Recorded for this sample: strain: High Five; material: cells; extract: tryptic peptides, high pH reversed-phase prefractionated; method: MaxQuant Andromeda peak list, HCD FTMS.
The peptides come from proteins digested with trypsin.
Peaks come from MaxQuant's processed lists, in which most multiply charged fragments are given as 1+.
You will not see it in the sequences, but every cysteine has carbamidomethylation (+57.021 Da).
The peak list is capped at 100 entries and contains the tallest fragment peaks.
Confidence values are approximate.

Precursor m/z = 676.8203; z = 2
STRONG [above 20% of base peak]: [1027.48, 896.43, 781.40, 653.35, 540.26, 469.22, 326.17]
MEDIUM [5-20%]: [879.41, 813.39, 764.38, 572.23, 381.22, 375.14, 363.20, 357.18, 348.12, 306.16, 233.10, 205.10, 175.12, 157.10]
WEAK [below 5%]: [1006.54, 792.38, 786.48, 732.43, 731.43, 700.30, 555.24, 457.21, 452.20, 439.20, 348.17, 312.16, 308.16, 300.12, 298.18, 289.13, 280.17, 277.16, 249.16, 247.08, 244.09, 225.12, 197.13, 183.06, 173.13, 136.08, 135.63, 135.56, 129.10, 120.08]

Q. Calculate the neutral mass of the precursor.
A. The calculation (m/z − 1.00728) × 2 returns 1351.626 Da.

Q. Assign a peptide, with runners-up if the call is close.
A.
1. [-17.0265]-QLTMDQLAYMR (99%)

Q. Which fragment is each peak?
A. 136.08 imm. Y | 175.12 y1 | 197.13 a2 | 205.10 internal TM-28 | 225.12 b2 | 233.10 internal TM | 244.09 internal DQ | 247.08 internal MD | 289.13 y2-17 | 298.18 a3 | 306.16 y2 | 308.16 b3-18 | 326.17 b3 | 348.12 internal TMD | 357.18 internal DQL | 375.14 internal MDQ | 439.20 b4-18 | 452.20 y3-17 | 457.21 b4 | 469.22 y3 | 540.26 y4 | 572.23 b5 | 653.35 y5 | 700.30 b6 | 764.38 y6-17 | 781.40 y6 | 813.39 b7 | 879.41 y7-17 | 896.43 y7 | 1027.48 y8

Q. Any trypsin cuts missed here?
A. None were missed.

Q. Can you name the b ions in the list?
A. b2, b3, b4, b5, b6 and b7.

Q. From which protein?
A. DNA replication licensing factor MCM2 (LOC118277869, A0A2H1WC07, Spodoptera frugiperda), residues 808 to 818; number of other genes with the same peptide: 2.